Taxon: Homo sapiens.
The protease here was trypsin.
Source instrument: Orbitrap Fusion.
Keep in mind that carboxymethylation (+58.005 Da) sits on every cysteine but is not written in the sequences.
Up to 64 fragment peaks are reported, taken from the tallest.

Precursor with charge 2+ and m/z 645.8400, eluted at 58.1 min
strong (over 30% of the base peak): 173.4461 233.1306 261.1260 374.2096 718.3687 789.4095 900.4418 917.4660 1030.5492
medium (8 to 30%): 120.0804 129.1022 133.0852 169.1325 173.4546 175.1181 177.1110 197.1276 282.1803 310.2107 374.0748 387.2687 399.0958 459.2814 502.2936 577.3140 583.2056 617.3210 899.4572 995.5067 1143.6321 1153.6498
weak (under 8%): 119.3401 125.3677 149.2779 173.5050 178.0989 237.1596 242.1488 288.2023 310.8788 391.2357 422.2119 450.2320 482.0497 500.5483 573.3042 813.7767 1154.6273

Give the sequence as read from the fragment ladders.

The precursor at m/z 645.8400, charge 2+, has a neutral mass of 1289.665 Da.

y ladder as read from the C-terminus, with water plus a proton (19.018) as the base:
y1 175.1181: +156.1003 = R
y2 288.2023: +113.0842 = L/I
y3 387.2687: +99.0664 = V
y4 502.2936: +115.0249 = D
y5 617.3210: +115.0274 = D
y6 718.3687: +101.0477 = T
y7 789.4095: +71.0408 = A
y8 917.4660: +128.0565 = Q
y9 1030.5492: +113.0832 = L/I
y10 1143.6321: +113.0829 = L/I
Taking the last y ion from MH+ leaves 147.04 = M(+15.99)

b-ion series, N-terminus onward, starting at 1.007 (a proton):
b2 261.1260: +260.1187 = a gap (could be L/I + M(+15.99), or P + Y, in either order)
b3 374.2096: +113.0836 = L/I
b5 573.3042: +199.0946 = a gap (could be A + Q, in either order)

We match the spectrum to M[Oxidation]LLQATDDVLR, calculated mass 1289.665 Da. Note that the steps do not separate L from I.

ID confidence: 0.99
Fragment annotation:
y1 175.12
b2-CH4SO 197.13
a2 233.13
LQ internal 242.15
b2 261.13
y2 288.20
b3-CH4SO 310.21
b3 374.21
y3 387.27
y8-H2O++ 450.23
y4 502.29
b5 573.30
y5 617.32
y6 718.37
y7 789.41
y8-H2O 899.46
y8-NH3 900.44
y8 917.47
y9 1030.55
y10 1143.63